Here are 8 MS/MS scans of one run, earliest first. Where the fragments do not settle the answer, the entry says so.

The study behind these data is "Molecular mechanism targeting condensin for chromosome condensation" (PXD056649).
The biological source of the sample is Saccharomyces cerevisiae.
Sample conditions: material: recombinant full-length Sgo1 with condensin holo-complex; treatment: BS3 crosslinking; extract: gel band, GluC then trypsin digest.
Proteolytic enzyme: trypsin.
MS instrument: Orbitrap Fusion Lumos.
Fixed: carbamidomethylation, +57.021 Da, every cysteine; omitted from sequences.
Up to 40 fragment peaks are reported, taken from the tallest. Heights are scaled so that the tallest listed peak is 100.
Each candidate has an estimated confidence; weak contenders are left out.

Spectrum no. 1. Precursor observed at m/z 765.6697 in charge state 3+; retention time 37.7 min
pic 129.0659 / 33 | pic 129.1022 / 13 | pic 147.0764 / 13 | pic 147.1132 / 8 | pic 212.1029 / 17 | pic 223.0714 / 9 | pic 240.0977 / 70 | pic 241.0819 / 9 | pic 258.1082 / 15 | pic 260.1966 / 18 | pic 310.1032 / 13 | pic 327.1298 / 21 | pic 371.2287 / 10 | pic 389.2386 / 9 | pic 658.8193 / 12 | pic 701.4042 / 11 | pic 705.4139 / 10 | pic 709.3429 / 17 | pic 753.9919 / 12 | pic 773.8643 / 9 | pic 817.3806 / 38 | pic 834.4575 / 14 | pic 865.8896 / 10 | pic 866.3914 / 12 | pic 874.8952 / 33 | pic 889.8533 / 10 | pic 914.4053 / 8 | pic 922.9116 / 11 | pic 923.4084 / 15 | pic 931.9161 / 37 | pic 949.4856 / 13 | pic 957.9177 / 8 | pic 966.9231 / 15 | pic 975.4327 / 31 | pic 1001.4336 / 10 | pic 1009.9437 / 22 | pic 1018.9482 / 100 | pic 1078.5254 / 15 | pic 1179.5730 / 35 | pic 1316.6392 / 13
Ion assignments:
* 1018.9482 = y18(2+)
* 240.0977 = b2-18
* 817.3806 = y14(2+)
* 931.9161 = y16(2+)
* 1179.5730 = y10
* 874.8952 = y15(2+)
* 975.4327 = y17(2+)
* 1009.9437 = y18-18(2+)
* 327.1298 = b3-18
* 260.1966 = y2
* 709.3429 = y12(2+)
* 966.9231 = y17-17(2+)
* 258.1082 = b2
* 923.4084 = y16-17(2+)
* 1078.5254 = y9
* 834.4575 = y7
* 129.1022 = y1-18
* 949.4856 = y8
* 1316.6392 = y11
* 658.8193 = y11(2+)
* 866.3914 = y15-18(2+)+i
* 922.9116 = y16-18(2+)
* 705.4139 = y6
* 865.8896 = y15-18(2+)
* 371.2287 = y3-18
* 241.0819 = b2-17
* 773.8643 = y13(2+)
* 389.2386 = y3
* 147.1132 = y1
Plausible peptides:
1) EQSSNDSETHTEDESTKELK via the M+1 peak, secure, 99%
Backbone bonds with an ion: 16 of 19; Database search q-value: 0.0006; Order taken from the database: E1-Q2, S15-K17

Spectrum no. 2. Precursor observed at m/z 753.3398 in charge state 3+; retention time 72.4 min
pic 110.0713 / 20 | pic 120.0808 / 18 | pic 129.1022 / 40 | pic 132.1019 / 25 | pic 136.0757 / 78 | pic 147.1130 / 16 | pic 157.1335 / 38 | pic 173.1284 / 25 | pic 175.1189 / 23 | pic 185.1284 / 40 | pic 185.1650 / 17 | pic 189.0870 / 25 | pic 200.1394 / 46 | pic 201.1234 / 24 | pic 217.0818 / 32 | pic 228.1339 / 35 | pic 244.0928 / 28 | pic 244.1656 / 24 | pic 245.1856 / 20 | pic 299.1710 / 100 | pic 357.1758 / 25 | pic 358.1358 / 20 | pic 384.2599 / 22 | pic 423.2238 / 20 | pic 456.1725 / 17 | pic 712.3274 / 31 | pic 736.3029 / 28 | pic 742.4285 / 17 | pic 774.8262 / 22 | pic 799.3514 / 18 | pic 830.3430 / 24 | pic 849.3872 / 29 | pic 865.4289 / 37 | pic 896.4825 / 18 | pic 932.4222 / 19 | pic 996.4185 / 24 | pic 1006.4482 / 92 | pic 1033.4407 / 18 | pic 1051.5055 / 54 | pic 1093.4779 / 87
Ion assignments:
* 136.0757 = imm Y
* 217.0818 = b2
* 189.0870 = a2
* 132.1019 = y1
* 830.3430 = b15-17(2+)
* 774.8262 = b14(2+)
* 245.1856 = y2
* 1033.4407 = b9
Plausible peptides:
1) SETQTKDENNTANDQYSSIL, probable, 85%
2) anything else, outside chance, 15%
Backbone bonds with an ion: 5 of 19; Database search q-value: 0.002; Peptide ends: one end was not made by the enzyme; Order taken from the database: S1-E2, T3-N9, N10-D14, Q15-S18

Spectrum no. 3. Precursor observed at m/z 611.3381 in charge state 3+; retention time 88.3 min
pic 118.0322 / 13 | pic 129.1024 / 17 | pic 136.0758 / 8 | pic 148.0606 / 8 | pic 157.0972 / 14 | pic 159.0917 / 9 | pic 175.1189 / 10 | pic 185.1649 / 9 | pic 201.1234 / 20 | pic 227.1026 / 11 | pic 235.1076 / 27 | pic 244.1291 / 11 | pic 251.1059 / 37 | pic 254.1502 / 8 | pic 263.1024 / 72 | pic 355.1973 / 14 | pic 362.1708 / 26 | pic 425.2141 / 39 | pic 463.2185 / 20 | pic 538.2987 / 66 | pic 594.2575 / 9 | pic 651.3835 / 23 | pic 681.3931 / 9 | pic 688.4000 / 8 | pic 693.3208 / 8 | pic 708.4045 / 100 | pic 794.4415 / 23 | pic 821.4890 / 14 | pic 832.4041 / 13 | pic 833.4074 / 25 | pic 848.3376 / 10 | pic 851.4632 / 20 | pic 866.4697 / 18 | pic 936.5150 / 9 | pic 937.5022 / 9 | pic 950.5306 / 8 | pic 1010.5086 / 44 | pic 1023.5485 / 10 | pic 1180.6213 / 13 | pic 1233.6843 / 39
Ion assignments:
* 708.4045 = y6
* 538.2987 = y4
* 1010.5086 = b10
* 425.2141 = y3
* 1233.6843 = y11
* 794.4415 = y14(2+)
* 651.3835 = y5
* 201.1234 = int. LS
* 866.4697 = y16(2+)
* 129.1024 = a2
* 157.0972 = b2
* 355.1973 = int. PEK
* 821.4890 = y7
* 1180.6213 = b12
* 244.1291 = b3
* 227.1026 = int. PE
* 175.1189 = y1
* 1023.5485 = y9
* 936.5150 = y8
* 681.3931 = y12(2+)
* 136.0758 = imm Y
Plausible peptides:
1) VGSPEKPLSDLGLLSYR via the M+1 peak, secure, 99%
Backbone bonds with an ion: 13 of 16; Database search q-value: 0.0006; Order taken from the database: P4-E5, P7-L8, S15-Y16

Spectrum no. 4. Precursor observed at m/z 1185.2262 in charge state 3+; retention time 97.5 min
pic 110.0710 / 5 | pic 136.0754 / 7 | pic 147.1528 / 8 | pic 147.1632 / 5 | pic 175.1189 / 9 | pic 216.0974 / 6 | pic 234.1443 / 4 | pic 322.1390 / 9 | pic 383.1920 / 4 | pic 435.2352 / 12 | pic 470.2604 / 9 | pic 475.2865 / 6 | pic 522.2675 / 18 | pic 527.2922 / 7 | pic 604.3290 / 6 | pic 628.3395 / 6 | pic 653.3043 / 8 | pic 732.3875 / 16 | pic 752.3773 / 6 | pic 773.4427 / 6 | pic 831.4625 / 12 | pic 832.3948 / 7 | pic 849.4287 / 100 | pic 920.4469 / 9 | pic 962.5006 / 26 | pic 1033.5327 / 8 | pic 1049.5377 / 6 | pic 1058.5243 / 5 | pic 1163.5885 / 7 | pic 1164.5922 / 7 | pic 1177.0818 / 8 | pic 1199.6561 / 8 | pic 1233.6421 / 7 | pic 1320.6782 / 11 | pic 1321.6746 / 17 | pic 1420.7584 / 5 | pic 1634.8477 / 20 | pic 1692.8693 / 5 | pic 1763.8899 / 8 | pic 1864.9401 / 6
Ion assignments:
* 849.4287 = y7
* 522.2675 = y4
* 435.2352 = y3
* 322.1390 = int. FSS
* 175.1189 = y1
* 653.3043 = y5
* 136.0754 = imm Y
* 1164.5922 = y10+i
* 1163.5885 = y10
* 1049.5377 = y9
* 216.0974 = b2
* 752.3773 = y6
* 383.1920 = b4-17
Plausible peptides:
1) QSLAATNYSSNFSSLNSNTNQGTNSIPVMSPYR via the M+3 peak, probable, 85%
2) anything else, outside chance, 15%
Backbone bonds with an ion: 9 of 32; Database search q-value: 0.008; Order taken from the database: Q1-S2, L3-T23, S25-I26, P31-Y32

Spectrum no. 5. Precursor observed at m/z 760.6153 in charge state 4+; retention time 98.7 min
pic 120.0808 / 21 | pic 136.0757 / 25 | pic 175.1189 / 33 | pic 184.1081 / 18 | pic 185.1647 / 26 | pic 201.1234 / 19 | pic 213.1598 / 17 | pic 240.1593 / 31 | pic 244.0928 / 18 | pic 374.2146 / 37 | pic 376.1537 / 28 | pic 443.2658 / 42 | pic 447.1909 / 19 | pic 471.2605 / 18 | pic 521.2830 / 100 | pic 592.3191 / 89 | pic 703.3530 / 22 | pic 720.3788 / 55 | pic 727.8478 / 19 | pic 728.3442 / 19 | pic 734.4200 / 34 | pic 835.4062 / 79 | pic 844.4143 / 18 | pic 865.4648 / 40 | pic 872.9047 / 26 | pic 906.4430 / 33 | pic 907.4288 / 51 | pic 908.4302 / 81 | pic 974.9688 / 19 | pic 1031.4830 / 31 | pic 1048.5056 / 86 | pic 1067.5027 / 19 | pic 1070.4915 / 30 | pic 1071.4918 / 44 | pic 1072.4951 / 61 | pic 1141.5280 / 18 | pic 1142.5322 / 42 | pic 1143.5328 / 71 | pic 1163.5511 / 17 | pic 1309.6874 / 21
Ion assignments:
* 521.2830 = y4
* 592.3191 = y5
* 835.4062 = y7
* 720.3788 = y6
* 865.4648 = b9
* 374.2146 = y3
* 734.4200 = b8
* 906.4430 = y8
* 175.1189 = y1
* 1031.4830 = b21(2+)
* 872.9047 = y17(2+)
* 703.3530 = y6-17
* 120.0808 = imm F
* 201.1234 = int. SI
* 184.1081 = a2
* 244.0928 = int. DQ
* 1163.5511 = b12-18
Plausible peptides:
1) NPPGILAAMNDSIATAHADSNAADQAFAQR via the M+1 peak, probable, 90%
Backbone bonds with an ion: 11 of 29; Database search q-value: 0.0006; Order taken from the database: N1-A8, N10-I13, A14-N21, A28-Q29

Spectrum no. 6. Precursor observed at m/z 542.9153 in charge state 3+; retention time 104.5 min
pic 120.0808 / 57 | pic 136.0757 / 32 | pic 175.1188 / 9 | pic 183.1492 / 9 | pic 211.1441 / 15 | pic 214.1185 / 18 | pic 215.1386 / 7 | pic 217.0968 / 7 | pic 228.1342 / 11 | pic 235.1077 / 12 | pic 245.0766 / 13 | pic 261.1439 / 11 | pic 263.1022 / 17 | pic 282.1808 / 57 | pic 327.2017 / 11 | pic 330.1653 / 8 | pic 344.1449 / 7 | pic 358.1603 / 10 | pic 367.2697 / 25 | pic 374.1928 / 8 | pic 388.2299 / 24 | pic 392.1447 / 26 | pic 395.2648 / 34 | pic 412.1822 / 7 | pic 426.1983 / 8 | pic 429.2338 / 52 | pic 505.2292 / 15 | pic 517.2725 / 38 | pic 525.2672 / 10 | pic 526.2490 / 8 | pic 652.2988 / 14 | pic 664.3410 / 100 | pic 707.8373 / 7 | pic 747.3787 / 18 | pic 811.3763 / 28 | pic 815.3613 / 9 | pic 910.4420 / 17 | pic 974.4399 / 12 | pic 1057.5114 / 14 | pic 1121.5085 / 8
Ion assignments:
* 664.3410 = y5
* 120.0808 = imm F
* 517.2725 = y4
* 136.0757 = imm Y
* 811.3763 = y6
* 392.1447 = b3
* 388.2299 = y3
* 747.3787 = y6-64
* 214.1185 = int. NV
* 910.4420 = y7-64
* 263.1022 = b2
* 505.2292 = b4
* 1057.5114 = y8-64
* 652.2988 = b5
* 245.0766 = int. DE
* 235.1077 = a2
* 974.4399 = y7
* 358.1603 = int. DEI
* 175.1188 = y1
* 815.3613 = b6
* 1121.5085 = y8
Plausible peptides:
1) FDEIFYM[Oxidation]FENVR via the M+1 peak, secure, 99%
Backbone bonds with an ion: 9 of 11; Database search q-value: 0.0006; Order taken from the database: F1-D2, N10-V11

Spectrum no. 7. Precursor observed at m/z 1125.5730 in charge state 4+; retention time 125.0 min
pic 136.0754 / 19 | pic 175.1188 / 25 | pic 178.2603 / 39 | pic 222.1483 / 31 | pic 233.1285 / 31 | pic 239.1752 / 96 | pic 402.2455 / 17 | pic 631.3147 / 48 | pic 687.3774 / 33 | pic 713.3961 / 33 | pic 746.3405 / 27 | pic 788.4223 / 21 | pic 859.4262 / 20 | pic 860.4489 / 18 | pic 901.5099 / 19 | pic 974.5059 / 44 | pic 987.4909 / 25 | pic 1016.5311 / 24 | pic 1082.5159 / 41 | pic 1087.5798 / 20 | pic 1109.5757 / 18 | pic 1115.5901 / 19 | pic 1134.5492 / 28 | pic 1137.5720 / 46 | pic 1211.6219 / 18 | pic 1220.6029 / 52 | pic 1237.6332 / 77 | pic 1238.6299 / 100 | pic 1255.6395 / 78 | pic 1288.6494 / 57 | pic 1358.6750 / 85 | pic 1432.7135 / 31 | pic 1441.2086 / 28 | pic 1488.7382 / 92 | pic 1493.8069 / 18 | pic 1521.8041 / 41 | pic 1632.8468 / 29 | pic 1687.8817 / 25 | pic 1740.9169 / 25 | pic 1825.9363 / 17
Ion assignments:
* 1488.7382 = y26(2+)
* 1358.6750 = y24(2+)
* 631.3147 = y5
* 1432.7135 = y12
* 1134.5492 = y9
* 746.3405 = y6
* 175.1188 = y1
* 1687.8817 = y15
* 987.4909 = y8
* 859.4262 = y7
* 136.0754 = imm Y
* 402.2455 = y3
Plausible peptides:
1) RRVTNLEFNYTKPYPNFEASFVHGVVGQLFQIDNDNIR via the M+1 peak, favoured, 80%
2) anything else, outside chance, 20%

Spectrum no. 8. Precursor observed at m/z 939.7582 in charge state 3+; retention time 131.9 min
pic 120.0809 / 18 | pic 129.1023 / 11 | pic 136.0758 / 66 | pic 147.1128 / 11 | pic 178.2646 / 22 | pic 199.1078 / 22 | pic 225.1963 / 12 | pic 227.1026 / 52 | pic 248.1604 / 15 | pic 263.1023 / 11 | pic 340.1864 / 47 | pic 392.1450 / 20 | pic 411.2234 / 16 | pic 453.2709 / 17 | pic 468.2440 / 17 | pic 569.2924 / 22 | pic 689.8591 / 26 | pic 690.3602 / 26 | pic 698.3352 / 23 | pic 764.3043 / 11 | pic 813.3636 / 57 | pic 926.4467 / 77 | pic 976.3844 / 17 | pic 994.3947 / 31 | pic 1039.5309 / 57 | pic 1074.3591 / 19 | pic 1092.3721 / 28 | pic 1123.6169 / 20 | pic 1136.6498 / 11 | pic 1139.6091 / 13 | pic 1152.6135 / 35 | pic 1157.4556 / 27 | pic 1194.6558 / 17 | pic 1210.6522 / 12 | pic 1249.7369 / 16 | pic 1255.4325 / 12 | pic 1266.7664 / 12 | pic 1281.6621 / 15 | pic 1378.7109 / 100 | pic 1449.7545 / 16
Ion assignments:
* 1378.7109 = y12
* 926.4467 = y8
* 136.0758 = imm Y
* 813.3636 = y7
* 1039.5309 = y9
* 227.1026 = int. PE
* 340.1864 = int. PEL
* 1152.6135 = y10
* 994.3947 = b9-98
* 1092.3721 = b9
* 1157.4556 = b10-98
* 690.3602 = y12(2+)+i
* 689.8591 = y12(2+)
* 698.3352 = y6
* 199.1078 = int. PE-28
* 569.2924 = y5
* 1074.3591 = b9-18
* 120.0809 = imm F
* 453.2709 = int. PELL
* 468.2440 = y4
* 1449.7545 = y13
* 411.2234 = y3
* 1281.6621 = y11
* 248.1604 = y2
* 1255.4325 = b10
* 147.1128 = y1
* 129.1023 = y1-18
* 764.3043 = b7-98
Plausible peptides:
1) T[Phospho]NTFCGTTEYLAPELLLDETGYTK, uncertain, 50%
2) TNT[Phospho]FCGTTEYLAPELLLDETGYTK, outside chance, 35%
3) TNTFCGT[Phospho]TEYLAPELLLDETGYTK, outside chance, 10%